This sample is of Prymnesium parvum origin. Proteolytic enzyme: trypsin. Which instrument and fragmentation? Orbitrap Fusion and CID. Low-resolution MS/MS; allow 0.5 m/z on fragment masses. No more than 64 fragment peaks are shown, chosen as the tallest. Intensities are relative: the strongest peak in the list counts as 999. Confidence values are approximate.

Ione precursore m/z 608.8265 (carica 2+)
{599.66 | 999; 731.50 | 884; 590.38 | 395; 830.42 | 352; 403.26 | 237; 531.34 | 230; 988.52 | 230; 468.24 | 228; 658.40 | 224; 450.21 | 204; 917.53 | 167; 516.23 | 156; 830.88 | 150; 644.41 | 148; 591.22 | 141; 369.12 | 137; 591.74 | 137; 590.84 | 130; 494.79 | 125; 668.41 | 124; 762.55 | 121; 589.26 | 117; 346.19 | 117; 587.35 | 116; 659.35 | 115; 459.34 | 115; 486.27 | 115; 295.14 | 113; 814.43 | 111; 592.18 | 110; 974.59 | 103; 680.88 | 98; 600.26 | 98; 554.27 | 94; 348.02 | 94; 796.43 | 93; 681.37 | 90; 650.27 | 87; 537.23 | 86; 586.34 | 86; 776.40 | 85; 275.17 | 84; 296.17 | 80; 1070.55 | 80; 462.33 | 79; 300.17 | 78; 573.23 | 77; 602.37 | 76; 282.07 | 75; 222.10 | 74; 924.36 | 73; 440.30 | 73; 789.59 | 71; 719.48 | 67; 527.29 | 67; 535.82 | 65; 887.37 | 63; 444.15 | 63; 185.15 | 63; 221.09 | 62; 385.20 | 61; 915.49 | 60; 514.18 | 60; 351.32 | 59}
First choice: EVASVSIQGAQK, high
Mods: none; Molecular formula: C51H89N15O19; Error: -6.1 ppm; Matched intensity: 56%; Protein match: PKZILLA-1 giant polyketide synthase (PKZILLA-1, A0AB34IYJ6); Species: Prymnesium parvum; Residues whose order the peaks leave open: E1-V2
Peaks accounted for: precursor-H2O^2 at 599.66 | y7 at 731.50 | y8 at 830.42 | y4 at 403.26 | y5 at 531.34 | y10 at 988.52 | b5-H2O at 468.24 | a7 at 658.40 | y9 at 917.53 | y6 at 644.41 | b4-H2O at 369.12 | y10^2 at 494.79 | b7-H2O at 668.41 | y3 at 346.19 | y9^2 at 459.34 | b5 at 486.27 | b8 at 814.43 | b8-H2O at 796.43 | y2 at 275.17 | b11 at 1070.55 | b3 at 300.17 | b6 at 573.23 | b3-H2O at 282.07 | b10-H2O at 924.36 | y4-H2O at 385.20